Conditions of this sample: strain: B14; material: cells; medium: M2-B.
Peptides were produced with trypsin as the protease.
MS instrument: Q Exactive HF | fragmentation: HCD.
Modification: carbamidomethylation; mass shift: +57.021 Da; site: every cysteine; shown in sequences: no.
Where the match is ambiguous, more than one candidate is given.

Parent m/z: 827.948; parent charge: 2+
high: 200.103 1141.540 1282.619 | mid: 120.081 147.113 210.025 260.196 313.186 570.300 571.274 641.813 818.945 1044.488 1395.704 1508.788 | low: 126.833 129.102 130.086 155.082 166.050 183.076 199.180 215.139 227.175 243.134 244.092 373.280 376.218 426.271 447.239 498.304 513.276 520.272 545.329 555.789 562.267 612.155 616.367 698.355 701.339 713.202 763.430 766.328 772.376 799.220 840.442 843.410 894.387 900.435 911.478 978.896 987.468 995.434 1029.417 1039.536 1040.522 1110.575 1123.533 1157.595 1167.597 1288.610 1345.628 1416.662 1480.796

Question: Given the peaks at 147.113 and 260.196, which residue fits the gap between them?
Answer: Gap: 113.083 | Match: leucine or isoleucine (L/I) | Residue mass: 113.084

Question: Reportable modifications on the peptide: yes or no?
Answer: The answer is no.

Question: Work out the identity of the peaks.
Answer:
y1-H2O: 129.10
y1-NH3: 130.09
y1: 147.11
a2: 215.14
b2: 243.13
int AGD: 244.09
y2: 260.20
y3: 373.28
b8-H2O^2+: 447.24
b4: 498.30
b9^2+: 520.27
y5: 545.33
b10^2+: 555.79
y11-H2O^2+: 570.30
y6: 616.37
b12^2+: 641.81
b13^2+: 698.36
y14^2+: 763.43
precursor-H2O^2+: 818.95
b7: 840.44
b8: 911.48
b9: 1039.54
b10: 1110.58
y11: 1157.60
b11: 1167.60
b12: 1282.62
b13: 1395.70
a14: 1480.80
b14: 1508.79

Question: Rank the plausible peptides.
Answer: ELVRPMNAQAGDLLK
Estimated probability: 0.99
Could also be: none

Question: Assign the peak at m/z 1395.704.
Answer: The signal at m/z 1395.704 corresponds to b13, namely the first 13 residues (ELVRPMNAQAGDL), charge 1+.

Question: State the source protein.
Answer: Pyruvate:ferredoxin (Flavodoxin) oxidoreductase (nifJ, D8DWJ0), residues 640 to 654.

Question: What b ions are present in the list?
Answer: b2, b4, b7, b8, b9, b10, b11, b12, b13 and b14.

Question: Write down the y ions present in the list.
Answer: y1, y2, y3, y5, y6, y11 and y14.